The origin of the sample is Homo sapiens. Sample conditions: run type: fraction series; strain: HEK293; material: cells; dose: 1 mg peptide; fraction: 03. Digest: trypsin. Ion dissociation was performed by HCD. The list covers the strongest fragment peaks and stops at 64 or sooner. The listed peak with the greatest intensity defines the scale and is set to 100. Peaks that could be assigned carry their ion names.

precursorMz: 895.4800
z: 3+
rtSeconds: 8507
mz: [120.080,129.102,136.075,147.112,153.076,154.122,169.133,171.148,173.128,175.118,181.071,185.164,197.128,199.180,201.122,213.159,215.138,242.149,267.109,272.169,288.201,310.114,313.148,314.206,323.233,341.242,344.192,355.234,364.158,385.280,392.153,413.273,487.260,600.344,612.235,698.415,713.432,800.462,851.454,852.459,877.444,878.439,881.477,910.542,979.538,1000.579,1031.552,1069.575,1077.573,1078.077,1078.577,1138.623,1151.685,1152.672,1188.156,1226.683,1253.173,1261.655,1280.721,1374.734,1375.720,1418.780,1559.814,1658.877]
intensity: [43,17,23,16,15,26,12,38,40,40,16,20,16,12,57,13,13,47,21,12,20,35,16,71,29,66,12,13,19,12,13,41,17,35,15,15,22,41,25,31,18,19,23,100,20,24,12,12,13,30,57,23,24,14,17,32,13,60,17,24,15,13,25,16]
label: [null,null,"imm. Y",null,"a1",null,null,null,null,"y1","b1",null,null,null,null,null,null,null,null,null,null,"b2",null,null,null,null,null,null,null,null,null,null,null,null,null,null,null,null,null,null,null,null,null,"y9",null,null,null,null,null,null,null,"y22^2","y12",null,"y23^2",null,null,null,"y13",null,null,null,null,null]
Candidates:
#1 [Carbamyl]-HEVGYVLGQLQHEAAVPQLAAALAR, 0.90
Elemental formula: C119H190N36O35
Calculated monoisotopic mass: 2683.4194 Da
Error: -0.5 ppm
Matched intensity: 19%
Cleavages seen: 7 of 24
Source protein: Deoxyhypusine hydroxylase (DOHH, Q9BU89)
Location: 207-231
Species: Homo sapiens
Neutral mass: 2683.418 Da
Residues whose order the peaks leave open: G4-H12, A14-V16, P17-A24